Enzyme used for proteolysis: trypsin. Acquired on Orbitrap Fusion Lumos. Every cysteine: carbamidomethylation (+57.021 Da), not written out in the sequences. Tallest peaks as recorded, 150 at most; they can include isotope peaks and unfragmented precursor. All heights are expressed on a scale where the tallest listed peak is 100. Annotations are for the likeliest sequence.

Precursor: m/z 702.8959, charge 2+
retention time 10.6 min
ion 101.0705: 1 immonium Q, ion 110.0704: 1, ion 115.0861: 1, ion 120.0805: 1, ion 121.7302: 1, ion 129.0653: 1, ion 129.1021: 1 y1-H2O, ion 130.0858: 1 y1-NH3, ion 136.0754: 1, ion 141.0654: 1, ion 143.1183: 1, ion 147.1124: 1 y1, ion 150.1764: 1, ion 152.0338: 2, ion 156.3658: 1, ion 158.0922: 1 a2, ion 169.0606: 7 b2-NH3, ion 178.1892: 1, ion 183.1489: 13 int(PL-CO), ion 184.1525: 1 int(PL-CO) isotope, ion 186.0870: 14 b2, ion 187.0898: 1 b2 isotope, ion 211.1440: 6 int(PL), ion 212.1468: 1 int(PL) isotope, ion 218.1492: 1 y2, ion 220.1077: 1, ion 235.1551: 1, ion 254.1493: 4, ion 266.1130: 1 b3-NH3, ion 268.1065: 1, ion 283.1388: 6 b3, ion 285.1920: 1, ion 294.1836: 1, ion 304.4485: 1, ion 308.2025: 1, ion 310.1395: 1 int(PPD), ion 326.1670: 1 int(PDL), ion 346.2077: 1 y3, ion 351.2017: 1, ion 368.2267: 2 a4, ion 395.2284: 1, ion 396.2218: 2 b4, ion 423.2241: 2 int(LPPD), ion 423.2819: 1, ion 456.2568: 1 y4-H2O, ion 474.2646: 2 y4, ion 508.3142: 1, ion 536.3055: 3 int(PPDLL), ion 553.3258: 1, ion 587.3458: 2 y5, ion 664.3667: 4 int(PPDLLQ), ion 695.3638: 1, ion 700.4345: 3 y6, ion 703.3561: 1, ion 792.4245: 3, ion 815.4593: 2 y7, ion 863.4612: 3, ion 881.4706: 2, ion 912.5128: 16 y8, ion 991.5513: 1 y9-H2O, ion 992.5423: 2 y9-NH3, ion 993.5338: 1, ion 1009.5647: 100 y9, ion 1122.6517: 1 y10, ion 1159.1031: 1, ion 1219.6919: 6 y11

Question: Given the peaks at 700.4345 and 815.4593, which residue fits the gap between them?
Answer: Peak-to-peak difference 115.0248; matches aspartate (D), residue mass 115.0269.

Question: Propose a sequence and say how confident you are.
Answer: GQPLPPDLLQQAK
Estimated confidence: very high, 99%